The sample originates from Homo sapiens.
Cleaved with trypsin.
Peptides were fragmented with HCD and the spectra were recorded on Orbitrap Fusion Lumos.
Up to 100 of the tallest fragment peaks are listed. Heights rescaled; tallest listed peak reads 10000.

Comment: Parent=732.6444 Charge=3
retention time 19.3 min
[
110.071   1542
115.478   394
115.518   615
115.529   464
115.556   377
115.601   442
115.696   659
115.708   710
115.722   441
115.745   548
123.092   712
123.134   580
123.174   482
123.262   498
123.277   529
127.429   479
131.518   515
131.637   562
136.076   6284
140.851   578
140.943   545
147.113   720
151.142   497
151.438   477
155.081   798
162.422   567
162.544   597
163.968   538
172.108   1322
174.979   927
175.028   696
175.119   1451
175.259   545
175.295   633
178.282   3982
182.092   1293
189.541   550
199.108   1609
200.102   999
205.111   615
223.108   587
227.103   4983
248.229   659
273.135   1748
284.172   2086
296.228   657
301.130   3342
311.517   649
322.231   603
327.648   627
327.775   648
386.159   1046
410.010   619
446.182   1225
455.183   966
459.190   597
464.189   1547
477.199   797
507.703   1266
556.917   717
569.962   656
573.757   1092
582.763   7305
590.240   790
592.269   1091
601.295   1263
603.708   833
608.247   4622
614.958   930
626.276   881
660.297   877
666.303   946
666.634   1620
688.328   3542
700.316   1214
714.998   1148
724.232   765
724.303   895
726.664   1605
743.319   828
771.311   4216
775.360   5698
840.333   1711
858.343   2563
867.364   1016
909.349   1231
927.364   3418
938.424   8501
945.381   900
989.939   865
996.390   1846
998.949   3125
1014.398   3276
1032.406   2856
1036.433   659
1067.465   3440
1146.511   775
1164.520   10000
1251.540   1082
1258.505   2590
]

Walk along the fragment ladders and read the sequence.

The 3+ precursor ion, m/z 732.6444, has neutral mass 2194.911 Da.

Here is the y series, read from the C-terminus and starting from water plus a proton (19.018):
y1 147.113: +128.095 = K
y2 284.172: +137.059 = H
y? 601.295: +317.123 = perhaps M + W (order unknown)
y? 688.328: +87.033 = S
y? 775.360: +87.032 = S
y? 938.424: +163.064 = Y
y? 1067.465: +129.041 = E
y? 1164.520: +97.055 = P
y? 1251.540: +87.020 = S
From: last y ion; to: whole peptide (MH+); difference: 944.38 = an open gap

b series | from N-terminus | start H+ (1.007):
b2 301.130: +300.123 = perhaps H + Y, or N + W (order unknown)
b3 464.189: +163.059 = Y
b5 608.247: +144.058 = perhaps G + S (order unknown)
b6 771.311: +163.064 = Y
b7 858.343: +87.032 = S
b8 945.381: +87.038 = S
b9 1032.406: +87.025 = S
b11 1258.505: +226.099 = perhaps E + P (order unknown)

Together the steps give <gap 300.123>Y<gap 144.058>YSSSPEYSS<gap 317.123>HK, with each open stretch written as its mass.

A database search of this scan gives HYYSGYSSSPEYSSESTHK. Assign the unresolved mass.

300.123 = HY (calculated 300.122)
144.058 = SG (calculated 144.053)
317.123 = EST (calculated 317.122)
Whole peptide: calculated 2194.908 Da, measured 2194.911.

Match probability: 0.99
Assignments:
imm(H)	110.071
imm(Y)	136.076
y1	147.113
PE-CO internal	199.108
PE internal	227.103
a2	273.135
y2	284.172
b2	301.130
b6 2+	386.159
b3-H2O	446.182
b3	464.189
SPEY internal	477.199
b9-H2O 2+	507.703
y10-H2O 2+	573.757
y10 2+	582.763
b5-H2O	590.240
y5	601.295
b5	608.247
y11 2+	626.276
y6	688.328
a6	743.319
b6	771.311
y7	775.360
b7-H2O	840.333
b7	858.343
b8-H2O	927.364
y8	938.424
b8	945.381
b9-H2O	1014.398
b9	1032.406
y9	1067.465
y10-H2O	1146.511
y10	1164.520
y11	1251.540
b11	1258.505